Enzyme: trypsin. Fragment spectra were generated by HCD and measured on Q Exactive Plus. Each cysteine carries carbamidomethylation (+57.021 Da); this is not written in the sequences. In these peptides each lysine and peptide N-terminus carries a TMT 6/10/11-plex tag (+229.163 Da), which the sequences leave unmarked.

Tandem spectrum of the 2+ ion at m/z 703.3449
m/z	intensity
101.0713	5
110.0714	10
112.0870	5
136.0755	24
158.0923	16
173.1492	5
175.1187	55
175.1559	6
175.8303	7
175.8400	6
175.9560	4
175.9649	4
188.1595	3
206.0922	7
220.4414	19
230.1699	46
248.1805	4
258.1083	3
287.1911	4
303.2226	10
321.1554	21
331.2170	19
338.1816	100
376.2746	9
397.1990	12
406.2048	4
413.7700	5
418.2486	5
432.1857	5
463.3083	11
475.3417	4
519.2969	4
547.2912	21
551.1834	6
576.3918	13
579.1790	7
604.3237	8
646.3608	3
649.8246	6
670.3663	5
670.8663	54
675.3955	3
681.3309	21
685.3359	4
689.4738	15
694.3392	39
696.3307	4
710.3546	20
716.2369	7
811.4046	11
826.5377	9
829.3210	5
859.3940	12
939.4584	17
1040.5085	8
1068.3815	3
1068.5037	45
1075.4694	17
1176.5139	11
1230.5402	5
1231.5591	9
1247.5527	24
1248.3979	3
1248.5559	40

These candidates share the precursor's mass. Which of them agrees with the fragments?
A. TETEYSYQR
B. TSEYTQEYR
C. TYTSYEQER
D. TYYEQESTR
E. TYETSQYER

B = TSEYTQEYR. Tally of matched b and y ions: 4 for A, 13 for B, 4 for C, 4 for D and 6 for E.

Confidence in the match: 0.99
What each peak is: 175.12 is y1, 338.18 is y2, 696.33 is y5, 859.39 is y6, 1075.47 is y8, 331.22 is b1, 418.25 is b2, 547.29 is b3, 710.35 is b4, 811.40 is b5, 939.46 is b6, 1068.50 is b7, 1231.56 is b8, 158.09 is y1-NH3, 321.16 is y2-NH3, 303.22 is a1, 519.30 is a3, 1040.51 is a7, 694.34 is p-H2O^2, 258.11 is internal-QE, 101.07 is immonium Q, 112.09 is immonium R-NH3, 136.08 is immonium Y, 230.17 is whole tag